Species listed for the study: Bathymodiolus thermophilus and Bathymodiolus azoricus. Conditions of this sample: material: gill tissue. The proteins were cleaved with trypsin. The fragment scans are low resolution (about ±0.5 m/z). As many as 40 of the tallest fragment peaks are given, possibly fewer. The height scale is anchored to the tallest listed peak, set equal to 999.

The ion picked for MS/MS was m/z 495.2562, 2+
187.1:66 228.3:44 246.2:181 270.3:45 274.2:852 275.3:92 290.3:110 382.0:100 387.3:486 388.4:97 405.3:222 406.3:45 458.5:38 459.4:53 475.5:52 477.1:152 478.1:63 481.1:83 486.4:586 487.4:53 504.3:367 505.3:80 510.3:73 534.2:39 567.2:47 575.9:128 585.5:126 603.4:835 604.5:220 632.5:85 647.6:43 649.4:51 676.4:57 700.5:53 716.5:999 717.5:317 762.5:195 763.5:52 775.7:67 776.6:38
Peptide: SWIVVDDR [0.99]
Elemental formula: C44H68N12O14
Monoisotopic mass: 988.4978 Da
Share of listed intensity explained: 68%
Bond coverage: 5 of 7
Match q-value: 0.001
Order taken from the database: S1-W2, D7-R8
Fragment annotation:
246.2 → a(2)
274.2 → b(2)
290.3 → y(2)
387.3 → b(3)
388.4 → b(3) iso1
405.3 → y(3)
406.3 → y(3) iso1
504.3 → y(4)
505.3 → y(4) iso1
585.5 → b(5)
603.4 → y(5)
604.5 → y(5) iso1
700.5 → b(6)
716.5 → y(6)
717.5 → y(6) iso1